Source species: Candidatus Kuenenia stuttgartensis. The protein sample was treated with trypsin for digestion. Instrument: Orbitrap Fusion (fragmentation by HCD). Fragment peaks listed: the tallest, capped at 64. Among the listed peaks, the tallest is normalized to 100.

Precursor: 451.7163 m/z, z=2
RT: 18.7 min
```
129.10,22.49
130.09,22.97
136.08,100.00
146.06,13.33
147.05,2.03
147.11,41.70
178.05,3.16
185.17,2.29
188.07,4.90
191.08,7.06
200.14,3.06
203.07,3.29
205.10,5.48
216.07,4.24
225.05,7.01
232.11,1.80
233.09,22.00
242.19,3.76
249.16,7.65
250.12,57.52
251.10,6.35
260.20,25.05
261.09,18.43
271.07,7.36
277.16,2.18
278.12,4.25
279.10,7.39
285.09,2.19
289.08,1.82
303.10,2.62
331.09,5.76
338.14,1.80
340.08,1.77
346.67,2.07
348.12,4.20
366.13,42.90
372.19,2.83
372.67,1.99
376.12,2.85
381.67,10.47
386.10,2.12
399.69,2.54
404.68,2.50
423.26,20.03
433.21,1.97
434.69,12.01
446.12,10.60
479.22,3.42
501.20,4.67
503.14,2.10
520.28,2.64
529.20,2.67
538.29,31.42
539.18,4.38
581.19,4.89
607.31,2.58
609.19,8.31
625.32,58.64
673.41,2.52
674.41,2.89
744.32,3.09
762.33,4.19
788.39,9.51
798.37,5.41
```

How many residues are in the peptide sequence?
7 residues.

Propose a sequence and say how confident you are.
NYSDYIK
ID confidence: 99%
Lower-ranked matches: none

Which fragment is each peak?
{"147.11": "y1", "260.20": "y2", "423.26": "y3", "538.29": "y4", "625.32": "y5", "788.39": "y6", "278.12": "b2", "129.10": "y1-H2O", "130.09": "y1-NH3", "242.19": "y2-H2O", "520.28": "y4-H2O", "607.31": "y5-H2O", "261.09": "b2-NH3", "348.12": "b3-NH3", "250.12": "a2", "203.07": "internal SD", "233.09": "internal YS-H2O", "249.16": "internal YI-CO", "251.10": "internal YS", "277.16": "internal YI", "279.10": "internal DY", "366.13": "internal YSD", "479.22": "internal SDYI", "529.20": "internal YSDY", "136.08": "imm Y"}

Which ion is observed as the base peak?
Assignment for m/z 136.08: imm Y, i.e. the immonium ion of tyrosine.